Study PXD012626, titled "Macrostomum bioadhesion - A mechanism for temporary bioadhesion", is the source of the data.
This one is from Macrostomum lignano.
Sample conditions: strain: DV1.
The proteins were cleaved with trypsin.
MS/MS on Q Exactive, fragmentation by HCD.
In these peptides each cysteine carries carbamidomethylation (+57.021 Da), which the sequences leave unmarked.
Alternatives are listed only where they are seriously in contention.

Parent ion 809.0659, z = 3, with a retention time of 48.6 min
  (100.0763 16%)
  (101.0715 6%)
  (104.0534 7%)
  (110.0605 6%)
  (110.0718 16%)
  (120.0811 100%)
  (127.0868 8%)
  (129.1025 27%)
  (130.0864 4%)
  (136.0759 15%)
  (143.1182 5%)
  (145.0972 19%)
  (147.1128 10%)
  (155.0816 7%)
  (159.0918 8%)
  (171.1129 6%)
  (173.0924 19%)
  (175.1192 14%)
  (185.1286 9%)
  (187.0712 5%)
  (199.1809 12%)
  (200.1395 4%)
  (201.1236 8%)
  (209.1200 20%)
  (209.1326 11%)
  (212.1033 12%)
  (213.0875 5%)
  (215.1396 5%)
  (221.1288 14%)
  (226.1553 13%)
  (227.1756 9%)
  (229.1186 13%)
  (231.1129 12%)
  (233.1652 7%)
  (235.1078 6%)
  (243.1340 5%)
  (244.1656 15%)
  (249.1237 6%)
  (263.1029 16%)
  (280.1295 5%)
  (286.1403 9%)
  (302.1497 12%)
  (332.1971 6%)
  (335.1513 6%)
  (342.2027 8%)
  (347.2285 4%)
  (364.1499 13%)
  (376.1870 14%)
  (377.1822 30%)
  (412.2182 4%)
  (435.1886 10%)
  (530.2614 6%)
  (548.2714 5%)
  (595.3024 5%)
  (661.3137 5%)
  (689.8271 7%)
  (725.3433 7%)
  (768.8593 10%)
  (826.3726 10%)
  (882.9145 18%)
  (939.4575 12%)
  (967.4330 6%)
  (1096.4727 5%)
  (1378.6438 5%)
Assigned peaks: 175.1192 (y1+) | 335.1513 (y2+) | 595.3024 (y4+) | 967.4330 (y7+) | 1096.4727 (y8+) | 661.3137 (y10++) | 1378.6438 (y11+) | 689.8271 (y11++) | 725.3433 (y12++) | 768.8593 (y13++) | 826.3726 (y14++) | 882.9145 (y15++) | 939.4575 (y16++) | 173.0924 (b2+) | 435.1886 (b4+) | 548.2714 (b5+) | 155.0816 (b2-H2O+) | 302.1497 (b3-H2O+) | 530.2614 (b5-H2O+) | 145.0972 (a2+) | 342.2027 (internal DLI) | 364.1499 (internal TFD) | 376.1870 (internal FDL) | 412.2182 (internal GPKE) | 120.0811 (imm(F))
Match: ATFDLIIDSAGPKENEEFLCR
Certainty: 0.90
Modifications: only the fixed ones
Chemical formula: C106H165N27O36S
Calculated mass: 2424.1631 Da
Intensity explained: 45%
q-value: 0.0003
Source protein: Ig-like domain-containing protein (BOX15_Mlig020807g3, A0A267E9T9)
Location: 151-171
Organism: Macrostomum lignano
Stretches of unproven order: A1-T2, F3-D4, P12-K13, N15-E17, F18-L19